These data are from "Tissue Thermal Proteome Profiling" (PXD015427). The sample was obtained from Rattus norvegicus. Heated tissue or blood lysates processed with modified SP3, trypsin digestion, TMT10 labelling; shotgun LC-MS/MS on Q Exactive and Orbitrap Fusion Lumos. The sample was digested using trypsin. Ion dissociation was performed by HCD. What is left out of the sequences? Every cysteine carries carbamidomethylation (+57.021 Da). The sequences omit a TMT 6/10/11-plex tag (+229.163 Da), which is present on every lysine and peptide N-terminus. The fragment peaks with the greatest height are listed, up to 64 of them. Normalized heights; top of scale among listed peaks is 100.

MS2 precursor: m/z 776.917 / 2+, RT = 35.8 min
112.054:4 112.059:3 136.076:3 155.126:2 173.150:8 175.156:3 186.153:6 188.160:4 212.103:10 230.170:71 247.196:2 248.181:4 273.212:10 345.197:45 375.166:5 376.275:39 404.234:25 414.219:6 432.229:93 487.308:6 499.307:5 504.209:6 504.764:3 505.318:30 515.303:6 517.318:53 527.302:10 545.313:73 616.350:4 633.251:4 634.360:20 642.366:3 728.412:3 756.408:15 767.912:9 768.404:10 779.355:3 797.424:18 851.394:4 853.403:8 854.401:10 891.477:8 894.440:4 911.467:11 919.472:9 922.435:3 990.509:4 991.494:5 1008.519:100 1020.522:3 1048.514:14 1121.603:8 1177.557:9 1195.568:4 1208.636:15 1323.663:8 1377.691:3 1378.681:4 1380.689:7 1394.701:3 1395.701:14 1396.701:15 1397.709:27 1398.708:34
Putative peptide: DSLPNYEEK (0.99)
Modifications: only the fixed ones
Calculated monoisotopic mass: 1551.8186 Da
Matched intensity: 79%
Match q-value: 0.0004
Taxon: Rattus norvegicus
Residues the ladder does not order: none
Explained peaks: 136.076 is imm Y, 212.103 is PN internal, 230.170 is intact tag, 345.197 is b1, 375.166 is PNY internal, 376.275 is y1, 404.234 is a2, 414.219 is b2-H2O, 432.229 is b2, 487.308 is y2-H2O, 504.209 is PNYE internal, 504.764 is y6^2, 505.318 is y2, 517.318 is a3, 527.302 is b3-H2O, 545.313 is b3, 616.350 is y3-H2O, 633.251 is PNYEE internal, 634.360 is y3, 642.366 is b4, 728.412 is a5, 756.408 is b5, 767.912 is precursor-H2O^2, 768.404 is precursor-NH3^2, 797.424 is y4, 891.477 is a6, 894.440 is y5-NH3, 911.467 is y5, 919.472 is b6, 990.509 is y6-H2O, 991.494 is y6-NH3, 1008.519 is y6, 1020.522 is a7, 1048.514 is b7, 1121.603 is y7, 1177.557 is b8, 1208.636 is y8